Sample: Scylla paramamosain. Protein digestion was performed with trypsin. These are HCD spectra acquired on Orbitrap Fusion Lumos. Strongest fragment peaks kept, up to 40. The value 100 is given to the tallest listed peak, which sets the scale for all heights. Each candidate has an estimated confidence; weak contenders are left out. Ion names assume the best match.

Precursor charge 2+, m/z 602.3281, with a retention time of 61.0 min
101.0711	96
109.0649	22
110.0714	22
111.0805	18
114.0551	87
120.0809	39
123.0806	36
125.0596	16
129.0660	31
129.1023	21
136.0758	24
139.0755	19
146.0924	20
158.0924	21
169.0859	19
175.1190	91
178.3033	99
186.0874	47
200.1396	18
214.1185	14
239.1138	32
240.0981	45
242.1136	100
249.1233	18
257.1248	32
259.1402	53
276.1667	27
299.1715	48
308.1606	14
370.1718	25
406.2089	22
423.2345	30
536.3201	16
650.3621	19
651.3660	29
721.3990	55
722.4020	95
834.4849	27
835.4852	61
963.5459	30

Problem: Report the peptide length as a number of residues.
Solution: Its length is 10 residues.

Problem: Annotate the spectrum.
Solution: immonium Q 101.0711, b1 114.0551, immonium F 120.0809, y1-NH3 158.0924, y1 175.1190, internal-AN 186.0874, a2 214.1185, b2 242.1136, internal-FT 249.1233, internal-QQ 257.1248, y2-NH3 259.1402, y2 276.1667, internal-LAN 299.1715, b3 370.1718, y3-NH3 406.2089, y3 423.2345, y4 536.3201, y5 650.3621, y6 721.3990, y7 834.4849

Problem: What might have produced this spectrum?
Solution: [Acetyl]-AQQLANLFTR
Estimated confidence: confident, 99%

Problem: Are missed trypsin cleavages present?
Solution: No missed cleavages.